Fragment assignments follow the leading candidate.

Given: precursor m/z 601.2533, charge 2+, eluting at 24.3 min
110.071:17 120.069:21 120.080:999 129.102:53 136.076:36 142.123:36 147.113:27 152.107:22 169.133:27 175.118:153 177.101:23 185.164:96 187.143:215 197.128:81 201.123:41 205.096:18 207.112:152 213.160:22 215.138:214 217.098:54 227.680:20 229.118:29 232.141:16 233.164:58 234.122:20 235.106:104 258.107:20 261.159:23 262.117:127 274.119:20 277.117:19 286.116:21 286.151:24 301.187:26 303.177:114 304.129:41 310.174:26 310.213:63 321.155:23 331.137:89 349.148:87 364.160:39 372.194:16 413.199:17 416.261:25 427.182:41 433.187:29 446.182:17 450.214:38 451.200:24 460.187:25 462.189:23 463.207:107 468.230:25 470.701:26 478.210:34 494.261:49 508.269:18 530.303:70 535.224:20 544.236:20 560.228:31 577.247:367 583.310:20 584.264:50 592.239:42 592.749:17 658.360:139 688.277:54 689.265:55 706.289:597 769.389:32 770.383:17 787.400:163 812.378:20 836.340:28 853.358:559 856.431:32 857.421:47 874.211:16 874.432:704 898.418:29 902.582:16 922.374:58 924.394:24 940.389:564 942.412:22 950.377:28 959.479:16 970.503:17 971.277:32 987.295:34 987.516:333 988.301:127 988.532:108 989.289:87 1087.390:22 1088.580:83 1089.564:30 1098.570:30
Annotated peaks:
120.08	immonium F
175.12	y1
177.10	internal GF-CO
205.10	internal GF
207.11	internal FS-CO
234.12	a3
235.11	internal FS
262.12	b3
277.12	internal FE
286.15	y2-NH3
303.18	y2
321.16	a4
331.14	b4-H2O
349.15	b4
427.18	y6^2
446.18	y3-NH3
462.19	y7-NH3^2
463.21	y3
470.70	y7^2
478.21	b5-H2O
535.22	y8-H2O^2
544.24	y8^2
577.25	y4
688.28	y5-H2O
689.27	y5-NH3
706.29	y5
853.36	y6
922.37	y7-H2O
940.39	y7
Assignment: GGFSFENC[+57.0215]QR, 99%
Formula: C50H72N16O17S
Precursor error: -5.1 ppm
Intensity explained: 52%
Backbone bonds with an ion: 8 of 9
Protein match: Proteasome subunit beta type-10 (PSMB10, P40306)
Precursor neutral mass: 1200.492 Da
Probable co-eluting peptide: LTISEQNIQR (2+, m/z 601.33): b2 215.14, y3 416.26, y4 530.30, y5 658.36, y6 787.40, y7 874.43, y8 987.52

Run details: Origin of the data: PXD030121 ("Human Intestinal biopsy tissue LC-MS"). The sample originates from Homo sapiens. Recorded for this sample: material: colon biopsy tissue; clinical group: severe ulcerative colitis; treatment: none (no infliximab history). The protease used was trypsin. For these measurements the instrument was Orbitrap Exploris 480 and fragmentation was done by HCD.